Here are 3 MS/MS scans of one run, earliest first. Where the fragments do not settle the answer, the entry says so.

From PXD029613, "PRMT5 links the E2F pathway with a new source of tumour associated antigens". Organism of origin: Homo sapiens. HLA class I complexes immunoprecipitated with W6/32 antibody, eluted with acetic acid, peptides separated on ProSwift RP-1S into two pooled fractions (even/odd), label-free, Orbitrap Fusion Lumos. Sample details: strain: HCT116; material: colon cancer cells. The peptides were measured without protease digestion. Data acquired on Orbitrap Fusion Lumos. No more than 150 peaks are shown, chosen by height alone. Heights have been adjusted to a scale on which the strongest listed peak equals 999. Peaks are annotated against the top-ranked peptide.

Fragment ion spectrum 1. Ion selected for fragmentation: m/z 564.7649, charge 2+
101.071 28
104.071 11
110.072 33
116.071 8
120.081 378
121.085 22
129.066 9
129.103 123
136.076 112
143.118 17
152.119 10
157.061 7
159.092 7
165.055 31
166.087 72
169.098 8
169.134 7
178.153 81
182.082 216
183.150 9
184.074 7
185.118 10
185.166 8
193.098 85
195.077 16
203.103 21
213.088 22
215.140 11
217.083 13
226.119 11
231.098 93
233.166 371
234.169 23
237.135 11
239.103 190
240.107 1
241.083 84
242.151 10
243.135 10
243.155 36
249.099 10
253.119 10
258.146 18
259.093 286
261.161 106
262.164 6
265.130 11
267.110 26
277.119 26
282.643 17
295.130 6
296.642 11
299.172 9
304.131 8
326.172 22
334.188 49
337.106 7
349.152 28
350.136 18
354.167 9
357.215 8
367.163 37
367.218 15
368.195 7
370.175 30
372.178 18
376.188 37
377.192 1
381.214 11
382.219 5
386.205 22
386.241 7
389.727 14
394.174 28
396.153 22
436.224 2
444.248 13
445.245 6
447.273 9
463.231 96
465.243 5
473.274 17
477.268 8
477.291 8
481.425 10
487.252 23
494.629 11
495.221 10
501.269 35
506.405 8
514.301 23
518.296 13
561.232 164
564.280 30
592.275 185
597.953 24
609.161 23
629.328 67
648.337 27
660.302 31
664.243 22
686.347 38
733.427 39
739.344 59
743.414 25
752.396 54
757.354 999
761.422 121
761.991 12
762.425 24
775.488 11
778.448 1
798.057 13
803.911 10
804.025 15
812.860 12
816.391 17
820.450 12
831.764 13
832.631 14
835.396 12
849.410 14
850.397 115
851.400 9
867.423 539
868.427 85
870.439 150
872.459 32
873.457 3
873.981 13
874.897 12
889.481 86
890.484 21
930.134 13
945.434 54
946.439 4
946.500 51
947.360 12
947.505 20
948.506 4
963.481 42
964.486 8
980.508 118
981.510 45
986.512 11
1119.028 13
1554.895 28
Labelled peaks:
y6	757.354
Imm-F	120.081
b2	259.093
int. PVHEE	592.275
y4	561.232
y7	870.439
int. PVHE	463.231
a2	231.098
b2-H2O	241.083
y1	166.087
y6-H2O	739.344
b8-H2O	945.434
int. PVH	334.188
Imm-H	110.072
y5	660.302
y6-H2O++	370.175
y2-H2O	277.119
Imm-F M+1	121.085
int. HEE	396.153
b3	372.178
b7-H2O	816.391
int. VHEE	495.221
int. IPVH	447.273
b3-H2O	354.167
y2	295.130
b8-H2O M+1	946.439
Shortlist: {"EEIPVHEEF": "highly likely, 95%"}
Taxon: Homo sapiens
Probable second peptide in the scan: FLDKSGLQGY (2+, m/z 564.29): y1 182.082, y2 239.103, b2 261.161, y3 367.163, b3 376.188, b6 648.337, y7 752.396, b7 761.422, y8 867.423, b8 889.481, b9 946.500, y9 980.508

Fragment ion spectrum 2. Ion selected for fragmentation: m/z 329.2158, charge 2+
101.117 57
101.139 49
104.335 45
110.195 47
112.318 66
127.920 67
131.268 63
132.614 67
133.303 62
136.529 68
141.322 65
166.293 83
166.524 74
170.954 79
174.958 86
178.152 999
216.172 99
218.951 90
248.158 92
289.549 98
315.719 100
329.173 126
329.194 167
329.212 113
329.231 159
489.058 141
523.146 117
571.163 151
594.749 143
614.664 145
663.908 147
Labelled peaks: none made
Shortlist: none found

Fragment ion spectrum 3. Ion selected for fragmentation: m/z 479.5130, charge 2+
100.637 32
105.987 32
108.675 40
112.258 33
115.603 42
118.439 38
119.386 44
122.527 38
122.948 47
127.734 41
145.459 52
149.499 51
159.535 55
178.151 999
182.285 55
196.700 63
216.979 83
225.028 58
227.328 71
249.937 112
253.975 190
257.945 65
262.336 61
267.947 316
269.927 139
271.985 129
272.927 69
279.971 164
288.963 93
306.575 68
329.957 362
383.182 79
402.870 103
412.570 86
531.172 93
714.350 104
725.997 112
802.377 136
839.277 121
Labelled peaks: none made
Shortlist: unknown